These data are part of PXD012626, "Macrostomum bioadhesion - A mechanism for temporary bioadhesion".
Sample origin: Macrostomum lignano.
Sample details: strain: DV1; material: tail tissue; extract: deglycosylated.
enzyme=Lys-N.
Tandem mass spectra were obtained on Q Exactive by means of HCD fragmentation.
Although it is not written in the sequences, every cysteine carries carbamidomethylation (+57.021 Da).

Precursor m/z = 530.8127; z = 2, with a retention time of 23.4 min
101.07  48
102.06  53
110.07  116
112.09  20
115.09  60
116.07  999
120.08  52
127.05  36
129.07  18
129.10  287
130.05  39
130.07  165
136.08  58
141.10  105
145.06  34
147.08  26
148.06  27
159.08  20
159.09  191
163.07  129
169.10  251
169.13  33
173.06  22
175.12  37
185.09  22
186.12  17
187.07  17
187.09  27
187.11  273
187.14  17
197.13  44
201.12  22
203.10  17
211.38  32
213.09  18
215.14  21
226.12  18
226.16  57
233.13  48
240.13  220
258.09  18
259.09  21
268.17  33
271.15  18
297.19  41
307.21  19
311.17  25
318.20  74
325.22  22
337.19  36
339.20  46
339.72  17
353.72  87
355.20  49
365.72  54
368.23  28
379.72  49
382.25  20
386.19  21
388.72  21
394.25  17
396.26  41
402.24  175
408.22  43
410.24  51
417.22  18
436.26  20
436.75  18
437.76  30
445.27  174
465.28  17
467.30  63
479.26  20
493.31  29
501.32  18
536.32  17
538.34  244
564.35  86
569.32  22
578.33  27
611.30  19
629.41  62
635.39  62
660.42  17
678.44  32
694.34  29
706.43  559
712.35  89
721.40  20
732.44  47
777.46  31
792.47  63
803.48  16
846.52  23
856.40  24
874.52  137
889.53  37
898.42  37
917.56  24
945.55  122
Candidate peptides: {"KPVAAAPAPAAP": 0.99}
Modified residues: none
Precursor error: +3.0 ppm
Explained intensity: 55%
Bond coverage: 10 of 11
Taxon: Macrostomum lignano
Neutral mass: 1059.611 Da
Fragment matches:
116.07 → y1
169.10 → y2-H2O
169.13 → internal-PV-CO
187.11 → y2
197.13 → internal-PV
226.16 → b2
240.13 → y3-H2O
268.17 → internal-PVA
307.21 → b3-H2O
311.17 → internal-AAAP
318.20 → b7^2
325.22 → b3
337.19 → y4-H2O
339.20 → internal-PVAA
353.72 → b8^2
355.20 → y4
396.26 → b4
402.24 → b9^2
408.22 → internal-PAPAA
410.24 → internal-PVAAA
437.76 → b10^2
467.30 → b5
538.34 → b6
635.39 → b7
706.43 → b8
803.48 → b9
846.52 → a10
874.52 → b10
917.56 → a11
945.55 → b11